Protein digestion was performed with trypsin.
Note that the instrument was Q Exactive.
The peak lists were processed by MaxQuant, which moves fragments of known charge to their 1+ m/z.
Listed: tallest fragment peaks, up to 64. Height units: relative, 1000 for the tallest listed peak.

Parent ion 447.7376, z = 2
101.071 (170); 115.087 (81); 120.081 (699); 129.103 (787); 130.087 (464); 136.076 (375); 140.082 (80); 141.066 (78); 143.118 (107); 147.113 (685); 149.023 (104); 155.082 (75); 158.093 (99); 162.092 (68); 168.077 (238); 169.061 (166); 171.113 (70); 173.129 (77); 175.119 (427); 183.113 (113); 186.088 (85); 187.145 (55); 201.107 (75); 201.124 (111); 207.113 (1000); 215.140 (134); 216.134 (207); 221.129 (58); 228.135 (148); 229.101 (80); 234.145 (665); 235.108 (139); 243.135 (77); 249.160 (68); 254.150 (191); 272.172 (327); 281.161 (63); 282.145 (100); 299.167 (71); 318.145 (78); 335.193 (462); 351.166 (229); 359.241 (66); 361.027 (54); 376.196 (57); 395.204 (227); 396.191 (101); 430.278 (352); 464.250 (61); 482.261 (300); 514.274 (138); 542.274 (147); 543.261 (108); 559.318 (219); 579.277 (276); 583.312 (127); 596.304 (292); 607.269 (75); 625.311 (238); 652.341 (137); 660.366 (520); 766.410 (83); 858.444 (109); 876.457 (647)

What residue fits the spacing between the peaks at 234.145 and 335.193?
That is a gap of 101.048, so it matches threonine (T) (residue mass 101.048).

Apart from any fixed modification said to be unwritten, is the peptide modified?
No, there is none to report.

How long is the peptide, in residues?
Number of residues: 8.

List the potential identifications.
#1 QGLNFTSK (prob. 0.99)

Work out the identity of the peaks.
[(129.103, "y1-H2O"), (120.081, "imm F"), (147.113, "y1"), (234.145, "y2"), (130.087, "y1-NH3"), (335.193, "y3"), (482.261, "y4"), (596.304, "y5"), (579.277, "y5-NH3"), (168.077, "b2-H2O"), (395.204, "b4-H2O"), (216.134, "y2-H2O"), (101.071, "a1"), (169.061, "b2-NH3"), (228.135, "internal-LN"), (542.274, "b5-H2O"), (543.261, "b5-NH3"), (143.118, "internal-GL-CO"), (396.191, "b4-NH3"), (282.145, "b3-NH3"), (158.093, "a2"), (186.088, "b2"), (766.410, "y7"), (171.113, "internal-GL"), (281.161, "b3-H2O"), (464.250, "y4-H2O")]